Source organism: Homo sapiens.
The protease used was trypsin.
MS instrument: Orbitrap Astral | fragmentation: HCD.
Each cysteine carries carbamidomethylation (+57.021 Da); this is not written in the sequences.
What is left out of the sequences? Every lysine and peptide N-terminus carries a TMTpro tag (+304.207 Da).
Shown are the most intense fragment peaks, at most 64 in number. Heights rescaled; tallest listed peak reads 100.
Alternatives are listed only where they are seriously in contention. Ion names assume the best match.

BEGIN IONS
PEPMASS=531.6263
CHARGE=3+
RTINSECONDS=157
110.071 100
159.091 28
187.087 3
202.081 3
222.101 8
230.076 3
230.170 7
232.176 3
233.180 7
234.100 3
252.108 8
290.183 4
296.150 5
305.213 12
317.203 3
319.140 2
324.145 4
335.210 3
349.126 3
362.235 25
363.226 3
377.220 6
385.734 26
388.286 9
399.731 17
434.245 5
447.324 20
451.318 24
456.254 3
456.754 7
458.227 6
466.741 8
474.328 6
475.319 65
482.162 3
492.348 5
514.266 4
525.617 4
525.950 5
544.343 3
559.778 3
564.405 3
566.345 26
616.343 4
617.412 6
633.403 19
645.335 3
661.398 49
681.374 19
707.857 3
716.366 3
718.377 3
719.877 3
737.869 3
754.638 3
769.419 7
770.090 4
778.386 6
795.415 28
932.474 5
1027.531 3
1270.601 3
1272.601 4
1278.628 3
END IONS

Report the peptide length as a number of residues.
8 residues long.

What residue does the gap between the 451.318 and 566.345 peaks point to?
For a gap of 115.027, the match is asparagine (N) with deamidation, with residue mass 115.027.

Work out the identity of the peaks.
451.318 [y1 +K], 566.345 [y2 +N[Deamidated]], 681.374 [y3 +D], 795.415 [y4 +N], 932.474 [y5 +H], 466.741 [y5++], 559.778 [y6++ +W], 362.235 [b1 +G], 475.319 [b2 +I], 661.398 [b3 +W], 399.731 [b4++ +H], 456.754 [b5++ +N], 1027.531 [b6 +D], 514.266 [b6++], 778.386 [y4-NH3], 458.227 [y5-NH3++], 447.324 [a2], 633.403 [a3], 525.950 [precursor-NH3+++], 202.081 [int(ND-CO)], 230.076 [int(ND)], 252.108 [int(HN)], 296.150 [int(WH-CO)], 324.145 [int(WH)], 482.162 [int(HNDN[Deamidated])], 110.071 [imm. H], 159.091 [imm. W], 305.213 [tag ion]

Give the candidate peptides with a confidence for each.
1. GIWHNDN[Deamidated]K (confidence 99%)